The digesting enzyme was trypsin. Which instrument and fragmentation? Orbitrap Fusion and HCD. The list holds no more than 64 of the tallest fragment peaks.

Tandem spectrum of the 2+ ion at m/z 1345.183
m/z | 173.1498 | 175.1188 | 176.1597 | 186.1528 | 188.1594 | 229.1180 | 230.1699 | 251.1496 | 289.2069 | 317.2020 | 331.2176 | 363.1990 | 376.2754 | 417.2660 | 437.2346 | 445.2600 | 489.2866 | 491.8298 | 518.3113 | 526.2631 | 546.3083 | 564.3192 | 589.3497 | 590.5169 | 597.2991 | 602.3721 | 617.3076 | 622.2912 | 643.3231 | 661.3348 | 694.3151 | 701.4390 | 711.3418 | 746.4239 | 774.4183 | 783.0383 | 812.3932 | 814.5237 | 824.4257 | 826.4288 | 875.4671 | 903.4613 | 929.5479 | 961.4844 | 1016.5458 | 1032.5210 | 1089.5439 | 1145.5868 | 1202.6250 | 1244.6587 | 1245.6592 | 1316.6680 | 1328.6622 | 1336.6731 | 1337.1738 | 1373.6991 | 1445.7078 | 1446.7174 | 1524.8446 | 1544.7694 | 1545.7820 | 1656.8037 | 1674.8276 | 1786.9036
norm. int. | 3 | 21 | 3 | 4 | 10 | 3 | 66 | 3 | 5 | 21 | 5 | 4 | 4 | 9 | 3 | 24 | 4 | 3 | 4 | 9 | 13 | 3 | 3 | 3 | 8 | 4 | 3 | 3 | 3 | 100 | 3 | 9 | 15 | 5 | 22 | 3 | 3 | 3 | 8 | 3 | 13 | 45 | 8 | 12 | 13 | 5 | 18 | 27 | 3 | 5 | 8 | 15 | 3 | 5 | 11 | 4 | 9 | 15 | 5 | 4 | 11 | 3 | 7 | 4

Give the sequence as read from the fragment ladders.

Precursor (2+) at m/z 1345.183: neutral mass 2688.351 Da.

y series, read from the C-terminus, beginning at water plus a proton (19.018):
y1 175.1188: +156.1010 = R
y3 363.1990: +188.0802 = tentatively G + M, or S + T, order unknown
y4 526.2631: +163.0641 = Y
y5 597.2991: +71.0360 = A
y6 711.3418: +114.0427 = N
y7 824.4257: +113.0839 = L/I
y8 961.4844: +137.0587 = H
y9 1032.5210: +71.0366 = A
y10 1089.5439: +57.0229 = G
y11 1202.6250: +113.0811 = L/I
y12 1316.6680: +114.0430 = N
y13 1445.7078: +129.0398 = E
y14 1544.7694: +99.0616 = V
y16 1786.9036: +242.1342 = tentatively E + L/I, order unknown
Interval from the last y ion to the full peptide (MH+): 902.46 = a stretch that the mass alone does not identify

Take a proton (1.007) as the start and read the b series from the N-terminus:
b1 317.2020: +316.1947 = S with the terminal +229.16
b2 445.2600: +128.0580 = Q
b3 546.3083: +101.0483 = T
b4 661.3348: +115.0265 = D
b5 774.4183: +113.0835 = L/I
b6 903.4613: +129.0430 = E
b7 1016.5458: +113.0845 = L/I
b8 1145.5868: +129.0410 = E
b9 1244.6587: +99.0719 = V
b10 1373.6991: +129.0404 = E

The steps fix [+229.1629]-SQTDLELEVENLGAHLNAY{188.0802}R, where a mass stands for residues that they leave open. Mass does not tell L from I, so L stands for either.

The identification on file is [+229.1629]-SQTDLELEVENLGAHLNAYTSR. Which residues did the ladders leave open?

The gap of 188.0802 is TS, calculated 188.080.
The peptide's calculated mass is 2688.356 Da.

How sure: high, 99%
Identified fragments: 175.1188 (y1); 229.1180 (DL internal); 230.1699 (intact tag); 251.1496 (HL internal); 289.2069 (a1); 317.2020 (b1); 363.1990 (y3); 417.2660 (a2); 445.2600 (b2); 518.3113 (a3); 526.2631 (y4); 546.3083 (b3); 597.2991 (y5); 643.3231 (b4-H2O); 661.3348 (b4); 694.3151 (y6-NH3); 711.3418 (y6); 746.4239 (a5); 774.4183 (b5); 824.4257 (y7); 875.4671 (a6); 903.4613 (b6); 961.4844 (y8); 1016.5458 (b7); 1032.5210 (y9); 1089.5439 (y10); 1145.5868 (b8); 1202.6250 (y11); 1244.6587 (b9); 1316.6680 (y12); 1336.6731 (p-NH3++); 1337.1738 (p-NH3++ 13C); 1373.6991 (b10); 1445.7078 (y13); 1446.7174 (y13 13C); 1544.7694 (y14); 1656.8037 (y15-NH3); 1786.9036 (y16)